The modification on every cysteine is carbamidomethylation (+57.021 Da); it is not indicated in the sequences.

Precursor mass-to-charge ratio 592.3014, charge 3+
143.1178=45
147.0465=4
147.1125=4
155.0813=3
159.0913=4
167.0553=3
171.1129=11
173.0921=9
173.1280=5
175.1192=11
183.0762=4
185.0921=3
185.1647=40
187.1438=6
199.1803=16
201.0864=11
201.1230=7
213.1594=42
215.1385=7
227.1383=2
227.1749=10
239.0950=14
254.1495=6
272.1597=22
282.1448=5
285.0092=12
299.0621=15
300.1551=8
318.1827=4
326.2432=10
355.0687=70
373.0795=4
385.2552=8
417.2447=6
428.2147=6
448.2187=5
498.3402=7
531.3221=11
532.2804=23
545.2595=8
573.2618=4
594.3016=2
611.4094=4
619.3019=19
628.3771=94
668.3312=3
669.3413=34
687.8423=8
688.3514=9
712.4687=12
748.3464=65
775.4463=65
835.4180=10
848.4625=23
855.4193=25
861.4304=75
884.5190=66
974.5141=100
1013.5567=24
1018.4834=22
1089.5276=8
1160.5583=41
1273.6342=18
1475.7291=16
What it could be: {"EAVTTIAAYWHGTQAR": "99%"}
Elemental formula: C79H119N23O24
Error: +1.4 ppm
Explained intensity: 23%
Bonds covered: 11 of 15
Protein: Unconventional myosin-Ib (MYO1B, O43795)
Location: 781-796
Observed mass: 1773.882 Da
Order taken from the database: E1-A2, G12-A15
Ions assigned: 159.0913 immonium W, 173.0921 a2, 175.1192 y1, 183.0762 b2-H2O, 201.0864 b2, 272.1597 a3, 282.1448 b3-H2O, 300.1551 b3, 428.2147 y7 2+, 532.2804 y5, 545.2595 y9 2+, 669.3413 y6, 687.8423 y12 2+, 855.4193 y7, 1018.4834 y8, 1089.5276 y9, 1160.5583 y10, 1273.6342 y11, 1475.7291 y13

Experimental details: The sample analysed here came from Homo sapiens. The sample: material: kidney glomeruli (laser-microdissected, FFPE biopsy); clinical group: control (time zero kidney transplant). Peptides were generated by digestion with trypsin. The experiment used Q Exactive as its mass spectrometer.